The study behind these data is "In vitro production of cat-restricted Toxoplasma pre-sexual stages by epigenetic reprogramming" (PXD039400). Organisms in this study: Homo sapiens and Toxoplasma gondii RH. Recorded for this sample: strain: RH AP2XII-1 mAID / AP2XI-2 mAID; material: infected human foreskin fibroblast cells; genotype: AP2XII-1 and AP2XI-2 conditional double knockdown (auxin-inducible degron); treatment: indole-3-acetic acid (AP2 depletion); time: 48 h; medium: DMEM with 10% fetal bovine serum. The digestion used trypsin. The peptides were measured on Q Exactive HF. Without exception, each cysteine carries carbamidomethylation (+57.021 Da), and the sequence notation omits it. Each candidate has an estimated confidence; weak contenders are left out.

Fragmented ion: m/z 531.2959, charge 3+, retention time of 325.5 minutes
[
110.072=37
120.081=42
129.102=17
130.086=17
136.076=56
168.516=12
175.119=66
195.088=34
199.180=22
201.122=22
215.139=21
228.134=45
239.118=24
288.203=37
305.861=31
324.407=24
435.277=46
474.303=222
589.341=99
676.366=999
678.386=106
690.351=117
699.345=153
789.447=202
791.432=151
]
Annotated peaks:
y(6) 676.366
y(4) 474.303
y(7) 789.447
b(6) 690.351
y(5) 589.341
y(1) 175.119
int(NL) 228.134
F immonium 120.081
int(LS) 201.122
a(2) 215.139
Candidate: LESFVNLLSDLSVR
Estimated confidence: fairly high
Runners-up: n/a
Theoretical neutral mass: 1590.8617 Da
Precursor error: +2.6 ppm
Protein match: Putative transmembrane protein (BN1205_016920, B9Q5Q9)
Protein positions: 387-400
Taxon: Toxoplasma gondii
Observed mass: 1590.866 Da